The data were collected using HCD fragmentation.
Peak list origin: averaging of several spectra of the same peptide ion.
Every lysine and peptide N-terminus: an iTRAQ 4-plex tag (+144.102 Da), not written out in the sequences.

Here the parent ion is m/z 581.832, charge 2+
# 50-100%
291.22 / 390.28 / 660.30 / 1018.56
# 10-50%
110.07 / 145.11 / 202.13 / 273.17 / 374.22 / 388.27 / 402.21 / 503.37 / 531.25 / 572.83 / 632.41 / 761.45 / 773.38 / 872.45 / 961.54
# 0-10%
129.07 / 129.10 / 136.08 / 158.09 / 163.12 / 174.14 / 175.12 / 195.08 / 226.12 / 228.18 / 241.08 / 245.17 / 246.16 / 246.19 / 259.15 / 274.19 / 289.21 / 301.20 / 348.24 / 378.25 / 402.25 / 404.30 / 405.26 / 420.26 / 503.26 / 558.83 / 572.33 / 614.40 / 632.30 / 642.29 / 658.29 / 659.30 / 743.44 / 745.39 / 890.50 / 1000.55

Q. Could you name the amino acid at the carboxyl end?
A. The residue is lysine (K).

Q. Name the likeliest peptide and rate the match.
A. GAEEEIVK
Posterior probability: 99%
Runners-up: none in contention

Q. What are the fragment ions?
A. y_1 at 291.22, b_5 at 660.30, y_2 at 390.28, b_3 at 402.21, b_6 at 773.38, b_4 at 531.25, cleaved tag at 145.11, y_3 at 503.37, prec-H2O(2+) at 572.83, y_5 at 761.45, y_4 at 632.41, b_2 at 273.17, b_1 at 202.13, b_7 at 872.45, a_3 at 374.22, y_7 at 961.54, a_2 at 245.17, a_1 at 174.14, y_6 at 890.50, a_5 at 632.30, a_6 at 745.39, a_4 at 503.26, y_4-H2O at 614.40, y_5-H2O at 743.44, y_1-NH3 at 274.19, b_5-H2O at 642.29

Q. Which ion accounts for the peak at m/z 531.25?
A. At m/z 531.25: b_4, corresponding to the first 4 residues (GAEE), charge 1+.

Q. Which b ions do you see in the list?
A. b1, b2, b3, b4, b5, b6 and b7.

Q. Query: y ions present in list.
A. y1, y2, y3, y4, y5, y6 and y7.